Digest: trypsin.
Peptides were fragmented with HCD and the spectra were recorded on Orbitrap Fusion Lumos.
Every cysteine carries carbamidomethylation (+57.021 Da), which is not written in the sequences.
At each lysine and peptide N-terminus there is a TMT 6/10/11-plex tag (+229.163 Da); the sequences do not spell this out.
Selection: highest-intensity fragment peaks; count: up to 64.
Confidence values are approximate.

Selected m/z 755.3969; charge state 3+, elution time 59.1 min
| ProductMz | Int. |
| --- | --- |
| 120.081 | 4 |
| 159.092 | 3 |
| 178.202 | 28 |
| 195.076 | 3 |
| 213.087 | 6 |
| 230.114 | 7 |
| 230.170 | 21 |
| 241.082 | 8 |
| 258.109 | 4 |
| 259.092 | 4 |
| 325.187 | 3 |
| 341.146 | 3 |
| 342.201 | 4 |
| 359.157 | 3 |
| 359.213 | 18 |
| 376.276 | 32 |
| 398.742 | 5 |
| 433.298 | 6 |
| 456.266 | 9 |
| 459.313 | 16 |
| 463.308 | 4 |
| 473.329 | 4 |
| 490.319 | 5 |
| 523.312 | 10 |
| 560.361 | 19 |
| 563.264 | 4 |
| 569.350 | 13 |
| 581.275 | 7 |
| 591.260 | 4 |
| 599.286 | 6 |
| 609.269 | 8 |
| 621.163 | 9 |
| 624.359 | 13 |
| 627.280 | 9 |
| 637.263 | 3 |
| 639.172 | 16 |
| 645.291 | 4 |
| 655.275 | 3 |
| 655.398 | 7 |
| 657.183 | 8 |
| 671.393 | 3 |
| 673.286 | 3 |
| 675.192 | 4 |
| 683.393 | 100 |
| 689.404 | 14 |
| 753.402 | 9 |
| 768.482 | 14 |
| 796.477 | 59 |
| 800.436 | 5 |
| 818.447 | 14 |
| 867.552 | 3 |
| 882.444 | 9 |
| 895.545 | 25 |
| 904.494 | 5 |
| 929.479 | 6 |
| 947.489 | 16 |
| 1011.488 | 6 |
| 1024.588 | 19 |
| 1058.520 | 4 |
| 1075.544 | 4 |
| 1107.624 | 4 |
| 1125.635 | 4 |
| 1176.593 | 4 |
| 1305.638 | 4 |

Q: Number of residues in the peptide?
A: Number of residues: 15.

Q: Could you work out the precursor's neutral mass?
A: 2263.169 Da; that is (m/z − 1.00728) times 3.

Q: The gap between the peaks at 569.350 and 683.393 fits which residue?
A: The gap equals 114.043 and corresponds to asparagine (N), which has a residue mass of 114.043.

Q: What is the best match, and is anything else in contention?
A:
  EPLNIVETQEEETM[Oxidation]K (99%)

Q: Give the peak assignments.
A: [(230.11, "internal TQ"), (230.17, "intact tag"), (241.08, "internal EE-H2O"), (258.11, "internal QE"), (259.09, "internal EE"), (325.19, "internal PLN"), (341.15, "internal ETQ-H2O"), (342.20, "internal IVE"), (359.16, "internal ETQ"), (359.21, "b_1"), (376.28, "y_1"), (456.27, "b_2"), (459.31, "y_2-CH4SO"), (523.31, "y_2"), (560.36, "y_3-CH4SO"), (569.35, "b_3"), (624.36, "y_3"), (655.40, "a_4"), (683.39, "b_4"), (689.40, "y_4-CH4SO"), (753.40, "y_4"), (768.48, "a_5"), (796.48, "b_5"), (818.45, "y_5-CH4SO"), (867.55, "a_6"), (882.44, "y_5"), (895.55, "b_6"), (947.49, "y_6-CH4SO"), (1011.49, "y_6"), (1024.59, "b_7"), (1075.54, "y_7-CH4SO"), (1107.62, "b_8-H2O"), (1125.64, "b_8"), (1176.59, "y_8-CH4SO"), (1305.64, "y_9-CH4SO")]

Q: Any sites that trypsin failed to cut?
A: Zero.

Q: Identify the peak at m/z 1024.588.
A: The ion b_7 accounts for m/z 1024.588: the first 7 residues (EPLNIVE), charge 1+.